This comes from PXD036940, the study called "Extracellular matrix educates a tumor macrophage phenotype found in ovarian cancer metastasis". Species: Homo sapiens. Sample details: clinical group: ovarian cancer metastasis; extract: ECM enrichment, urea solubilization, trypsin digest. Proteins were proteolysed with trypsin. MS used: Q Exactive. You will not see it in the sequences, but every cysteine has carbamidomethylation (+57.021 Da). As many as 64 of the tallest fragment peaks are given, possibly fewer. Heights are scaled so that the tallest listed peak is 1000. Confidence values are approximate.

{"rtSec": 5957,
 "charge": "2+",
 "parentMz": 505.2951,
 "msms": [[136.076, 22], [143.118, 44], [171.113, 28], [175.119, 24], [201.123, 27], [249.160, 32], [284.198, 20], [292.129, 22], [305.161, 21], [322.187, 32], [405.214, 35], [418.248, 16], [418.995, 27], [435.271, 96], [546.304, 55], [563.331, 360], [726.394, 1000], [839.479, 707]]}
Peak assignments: 175.119 [y1+ +R] | 322.187 [y2+ +F] | 435.271 [y3+ +L] | 563.331 [y4+ +Q] | 726.394 [y5+ +Y] | 839.479 [y6+ +L] | 171.113 [b2+ +GL] | 284.198 [b3+ +L] | 305.161 [y2-NH3+] | 418.248 [y3-NH3+] | 546.304 [y4-NH3+] | 143.118 [a2+] | 292.129 [internal YQ] | 405.214 [internal LYQ] | 136.076 [imm Y]
Proposed peptide: GLLYQLFR (prob. 0.99)
Mods: none
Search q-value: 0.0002
Neutral mass: 1008.576 Da
Residues the ladder does not order: G1-L2